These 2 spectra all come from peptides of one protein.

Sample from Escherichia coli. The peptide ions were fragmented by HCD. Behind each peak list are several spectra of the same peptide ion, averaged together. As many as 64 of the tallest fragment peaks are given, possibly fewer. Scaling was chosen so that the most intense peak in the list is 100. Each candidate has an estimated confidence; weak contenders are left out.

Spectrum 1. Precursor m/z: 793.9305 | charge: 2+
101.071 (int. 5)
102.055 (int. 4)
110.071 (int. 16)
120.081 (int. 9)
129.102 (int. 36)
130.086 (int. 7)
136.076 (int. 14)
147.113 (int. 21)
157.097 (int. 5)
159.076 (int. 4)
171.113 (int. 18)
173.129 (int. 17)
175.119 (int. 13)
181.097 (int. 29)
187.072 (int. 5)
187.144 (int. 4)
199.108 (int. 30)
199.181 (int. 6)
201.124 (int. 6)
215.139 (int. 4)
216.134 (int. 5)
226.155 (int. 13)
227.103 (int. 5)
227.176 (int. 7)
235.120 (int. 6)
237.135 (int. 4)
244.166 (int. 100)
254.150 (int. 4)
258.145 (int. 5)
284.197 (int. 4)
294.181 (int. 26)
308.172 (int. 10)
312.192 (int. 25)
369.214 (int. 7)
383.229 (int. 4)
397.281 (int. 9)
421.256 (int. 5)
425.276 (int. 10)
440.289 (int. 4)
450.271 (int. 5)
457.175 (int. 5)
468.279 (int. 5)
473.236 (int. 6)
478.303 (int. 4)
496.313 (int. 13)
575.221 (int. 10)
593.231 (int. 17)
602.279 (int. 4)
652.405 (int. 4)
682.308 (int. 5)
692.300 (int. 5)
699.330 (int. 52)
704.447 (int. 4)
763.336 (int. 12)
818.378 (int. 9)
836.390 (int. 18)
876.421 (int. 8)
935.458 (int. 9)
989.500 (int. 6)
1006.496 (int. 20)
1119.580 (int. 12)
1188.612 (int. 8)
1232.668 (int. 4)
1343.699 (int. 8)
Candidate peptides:
- GVPTLIAVHPENDPK 99%
Interpreted peaks: 102.06 [immonium E]; 110.07 [immonium H]; 129.10 [a2]; 130.09 [y1-NH3]; 147.11 [y1]; 157.10 [b2]; 171.11 [AV internal]; 181.10 [PT-H2O internal]; 187.14 [TL-CO internal]; 199.11 [PT internal]; 199.18 [LI-CO internal]; 215.14 [TL internal]; 226.16 [a3]; 227.10 [PE internal]; 227.18 [LI internal]; 235.12 [HP internal]; 237.14 [VH internal]; 244.17 [y2]; 254.15 [b3]; 284.20 [IAV internal]; 294.18 [PTL-H2O internal]; 308.17 [AVH internal]; 312.19 [PTL internal]; 397.28 [LIAV internal]; 421.26 [IAVH internal]; 425.28 [PTLI internal]; 440.29 [a5]; 450.27 [b5-H2O]; 468.28 [b5]; 473.24 [y4]; 496.31 [PTLIA internal]; 602.28 [y5]; 652.41 [b7]; 682.31 [y6-NH3]; 699.33 [y6]; 818.38 [y7-H2O]; 836.39 [y7]; 935.46 [y8]; 1006.50 [y9]; 1119.58 [y10]; 1232.67 [y11]; 1343.70 [b13]

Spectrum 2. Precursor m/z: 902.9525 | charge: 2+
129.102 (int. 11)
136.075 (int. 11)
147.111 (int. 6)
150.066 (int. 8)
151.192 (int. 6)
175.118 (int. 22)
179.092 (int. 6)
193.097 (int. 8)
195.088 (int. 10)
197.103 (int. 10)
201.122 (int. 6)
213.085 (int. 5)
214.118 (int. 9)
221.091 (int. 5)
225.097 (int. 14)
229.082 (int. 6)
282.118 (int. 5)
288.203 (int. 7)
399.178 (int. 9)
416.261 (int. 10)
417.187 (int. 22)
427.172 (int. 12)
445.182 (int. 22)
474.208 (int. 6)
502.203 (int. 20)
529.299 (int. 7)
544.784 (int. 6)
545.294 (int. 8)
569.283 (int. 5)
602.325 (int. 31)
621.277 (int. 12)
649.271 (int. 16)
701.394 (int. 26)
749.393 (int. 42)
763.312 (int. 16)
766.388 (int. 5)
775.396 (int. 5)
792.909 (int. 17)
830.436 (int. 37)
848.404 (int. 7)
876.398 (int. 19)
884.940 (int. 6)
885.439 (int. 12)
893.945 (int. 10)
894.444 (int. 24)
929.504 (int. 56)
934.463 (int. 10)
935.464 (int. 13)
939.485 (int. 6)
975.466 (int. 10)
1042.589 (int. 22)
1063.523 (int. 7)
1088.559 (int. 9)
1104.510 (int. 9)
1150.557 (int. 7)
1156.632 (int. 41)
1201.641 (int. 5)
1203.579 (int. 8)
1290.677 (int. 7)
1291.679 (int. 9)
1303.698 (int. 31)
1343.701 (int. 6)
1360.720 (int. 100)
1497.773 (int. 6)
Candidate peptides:
- GYSHGFNIVEVGEQIR 99%
Interpreted peaks: 136.08 [immonium Y]; 175.12 [y1]; 193.10 [a2]; 195.09 [HG internal]; 197.10 [SH-CO internal]; 221.09 [b2]; 225.10 [SH internal]; 282.12 [SHG internal]; 288.20 [y2]; 416.26 [y3]; 417.19 [a4]; 427.17 [b4-H2O]; 445.18 [b4]; 474.21 [a5]; 502.20 [b5]; 602.33 [y5]; 621.28 [a6]; 649.27 [b6]; 701.39 [y6]; 749.39 [y13²⁺]; 763.31 [b7]; 792.91 [y14²⁺]; 830.44 [y7]; 848.40 [a8]; 876.40 [b8]; 893.95 [precursor-H2O²⁺]; 894.44 [precursor-NH3²⁺]; 929.50 [y8]; 975.47 [b9]; 1042.59 [y9]; 1104.51 [b10]; 1156.63 [y10]; 1203.58 [b11]; 1303.70 [y11]; 1343.70 [y12-NH3]; 1360.72 [y12]; 1497.77 [y13]

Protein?
Ketol-acid reductoisomerase (NADP(+)) (ilvC, P05793).

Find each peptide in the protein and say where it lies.
GYSHGFNIVEVGEQIR (129-144), GVPTLIAVHPENDPK (170-184).

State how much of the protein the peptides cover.
Out of 491 residues, 31; that is 6%.